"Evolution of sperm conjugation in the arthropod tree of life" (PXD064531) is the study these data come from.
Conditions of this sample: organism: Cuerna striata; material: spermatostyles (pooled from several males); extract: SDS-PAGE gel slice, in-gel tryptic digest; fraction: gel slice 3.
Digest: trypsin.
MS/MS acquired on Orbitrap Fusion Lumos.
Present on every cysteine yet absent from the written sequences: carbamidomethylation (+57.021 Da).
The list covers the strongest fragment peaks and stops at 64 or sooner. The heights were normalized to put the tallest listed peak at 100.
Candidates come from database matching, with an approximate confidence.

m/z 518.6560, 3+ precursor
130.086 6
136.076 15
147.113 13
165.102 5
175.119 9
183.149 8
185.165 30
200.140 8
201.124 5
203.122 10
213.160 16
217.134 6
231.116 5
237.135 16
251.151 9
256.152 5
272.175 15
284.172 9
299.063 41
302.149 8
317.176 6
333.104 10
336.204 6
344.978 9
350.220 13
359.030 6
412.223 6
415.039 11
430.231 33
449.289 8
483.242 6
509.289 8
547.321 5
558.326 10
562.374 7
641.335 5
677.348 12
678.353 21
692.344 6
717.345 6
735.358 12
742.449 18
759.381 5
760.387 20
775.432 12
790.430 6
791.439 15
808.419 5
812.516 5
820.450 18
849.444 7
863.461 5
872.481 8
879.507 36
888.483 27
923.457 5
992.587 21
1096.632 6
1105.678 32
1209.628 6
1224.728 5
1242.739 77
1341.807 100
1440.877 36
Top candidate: IVVHLLHALKPGEK
Estimated probability: 0.99
Mass error: +0.5 ppm
Matched intensity: 55%
Annotation: y12 at 1341.807 | y11 at 1242.739 | y8 at 879.507 | y13 at 1440.877 | y4 at 430.231 | y10 at 1105.678 | a2 at 185.165 | y9 at 992.587 | y7 at 742.449 | VH internal at 237.135 | b2 at 213.160 | y1 at 147.113 | VHL internal at 350.220 | y5 at 558.326 | HL internal at 251.151 | b4 at 449.289 | b5 at 562.374 | VVH internal at 336.204 | y4-18 at 412.223 | y1-17 at 130.086 | y11-18 at 1224.728 | b7 at 812.516